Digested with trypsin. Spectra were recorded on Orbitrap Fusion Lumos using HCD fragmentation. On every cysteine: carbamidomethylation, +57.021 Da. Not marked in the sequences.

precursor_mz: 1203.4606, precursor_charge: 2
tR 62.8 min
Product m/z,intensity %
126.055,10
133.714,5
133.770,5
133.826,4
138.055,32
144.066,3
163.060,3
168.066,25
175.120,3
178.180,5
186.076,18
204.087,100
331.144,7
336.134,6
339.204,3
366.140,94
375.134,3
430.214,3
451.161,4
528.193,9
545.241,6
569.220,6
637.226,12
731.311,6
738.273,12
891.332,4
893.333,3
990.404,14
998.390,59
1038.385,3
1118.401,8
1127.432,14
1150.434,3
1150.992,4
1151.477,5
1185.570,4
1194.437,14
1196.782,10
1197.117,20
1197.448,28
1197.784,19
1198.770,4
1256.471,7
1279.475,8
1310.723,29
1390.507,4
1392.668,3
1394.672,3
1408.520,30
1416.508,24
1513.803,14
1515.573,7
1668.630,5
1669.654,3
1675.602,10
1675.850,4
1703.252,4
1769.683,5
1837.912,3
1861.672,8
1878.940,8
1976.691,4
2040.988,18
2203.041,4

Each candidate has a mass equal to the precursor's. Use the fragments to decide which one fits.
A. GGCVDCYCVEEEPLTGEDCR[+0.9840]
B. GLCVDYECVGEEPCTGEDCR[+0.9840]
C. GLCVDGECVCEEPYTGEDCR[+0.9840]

GLCVDGECVCEEPYTGEDCR[+0.9840], listed as C.

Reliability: probable
Ions assigned:
- y2, 336.13
- y3, 451.16
- y5, 637.23
- y6, 738.27
- y8, 998.39
- y9, 1127.43
- y10, 1256.47
- y11, 1416.51
- y12, 1515.57
- y13, 1675.60
- y15, 1861.67
- y16, 1976.69
- y17(2+), 1038.39
- y18(2+), 1118.40
- b3, 331.14
- b4, 430.21
- b5, 545.24
- b7, 731.31
- b8, 891.33
- b9, 990.40
- b10, 1150.43
- b11, 1279.48
- b12, 1408.52
- b14, 1668.63
- b15, 1769.68
- b12-H2O, 1390.51
- internal CVD, 375.13